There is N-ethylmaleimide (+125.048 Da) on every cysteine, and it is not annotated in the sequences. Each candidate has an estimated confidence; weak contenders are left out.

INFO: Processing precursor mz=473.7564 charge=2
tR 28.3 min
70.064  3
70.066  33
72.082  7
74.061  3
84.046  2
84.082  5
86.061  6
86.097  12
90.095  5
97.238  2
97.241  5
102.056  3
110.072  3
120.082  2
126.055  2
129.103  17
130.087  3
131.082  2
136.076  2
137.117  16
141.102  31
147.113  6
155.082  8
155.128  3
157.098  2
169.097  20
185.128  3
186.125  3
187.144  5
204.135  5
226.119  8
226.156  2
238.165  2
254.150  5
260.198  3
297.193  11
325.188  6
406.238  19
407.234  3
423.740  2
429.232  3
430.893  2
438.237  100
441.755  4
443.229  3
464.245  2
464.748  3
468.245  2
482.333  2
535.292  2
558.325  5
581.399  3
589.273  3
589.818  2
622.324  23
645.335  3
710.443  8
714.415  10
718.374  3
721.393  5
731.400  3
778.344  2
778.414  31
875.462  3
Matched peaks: y1 +K 147.113, y2 +L 260.198, y3 +M[Oxidation] 407.234, y4 +Q 535.292, y5 +S 622.324, y6 +V 721.393, y7 +G 778.414, y8 +P 875.462, y8++ 438.237, b2 +AP 169.097, b3 +G 226.119, b4 +V 325.188, y1-H2O 129.103, y1-NH3 130.087, y5-CH4SO 558.325, y7-CH4SO 714.415, y8-CH4SO++ 406.238, y8-H2O++ 429.232, a2 141.102, a4 297.193, precursor-CH4SO++ 441.755, precursor-H2O++ 464.748, internal-PG 155.082, internal-GV 157.098, internal-PGV 254.150, imm P 70.064, imm V 72.082, imm Q-NH3 84.046, imm K-NH3 84.082, imm L/I 86.097
Proposed peptide: APGVSQM[Oxidation]LK
Estimated confidence: very high, 99%
Molecular formula: C40H71N11O13S
Bond coverage: 8 of 8
Taxon: Drosophila melanogaster
Residues whose order the peaks leave open: none

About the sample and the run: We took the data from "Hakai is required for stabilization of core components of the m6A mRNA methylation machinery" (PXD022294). Material from Drosophila melanogaster was analysed. Conditions of this sample: strain: S2R+; material: cells; silac mix: Hakai knockdown (heavy) vs lacZ control knockdown (light), forward. Proteins were digested with trypsin. MS instrument: Q Exactive Plus | fragmentation: HCD.